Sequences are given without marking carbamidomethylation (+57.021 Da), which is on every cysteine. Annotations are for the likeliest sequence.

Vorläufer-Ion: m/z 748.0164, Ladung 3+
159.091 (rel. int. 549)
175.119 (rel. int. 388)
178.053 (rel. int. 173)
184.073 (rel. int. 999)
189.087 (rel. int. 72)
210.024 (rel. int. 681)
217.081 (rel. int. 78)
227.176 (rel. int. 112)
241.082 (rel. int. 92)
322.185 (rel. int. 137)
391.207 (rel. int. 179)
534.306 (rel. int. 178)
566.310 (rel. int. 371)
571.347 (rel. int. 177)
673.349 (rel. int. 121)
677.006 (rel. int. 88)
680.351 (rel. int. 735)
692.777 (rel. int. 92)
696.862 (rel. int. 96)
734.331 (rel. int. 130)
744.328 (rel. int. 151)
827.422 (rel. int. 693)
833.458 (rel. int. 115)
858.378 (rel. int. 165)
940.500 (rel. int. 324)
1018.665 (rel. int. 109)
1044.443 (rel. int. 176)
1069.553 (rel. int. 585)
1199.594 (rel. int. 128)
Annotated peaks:
- y1, 175.119
- y2, 322.185
- y4, 566.310
- y5, 680.351
- y6, 827.422
- y7, 940.500
- y8, 1069.553
- b2, 217.081
- b6, 744.328
- b7, 858.378
- b8, 1044.443
- a2, 189.087
- immonium W, 159.091
First choice: TDIYHNNWEELFNMLFR
Estimated confidence: 0.99
Modified residues: none
Elemental formula: C103H144N26O29S
Theoretical neutral mass: 2241.0313 Da
Intensity explained: 56%
Bond coverage: 11 of 16
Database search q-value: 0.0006
From protein: Vitronectin (LOC106581031, A0A1S3NSE7)
Location: 394-410
Cleavage: one end was not made by the enzyme
Order taken from the database: T1-D2, I3-N6, M14-L15

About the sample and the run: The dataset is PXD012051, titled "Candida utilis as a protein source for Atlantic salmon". This sample is of Salmo salar origin. Sample details: material: blood plasma. Digestion enzyme: trypsin. What were the spectra measured on? Q Exactive.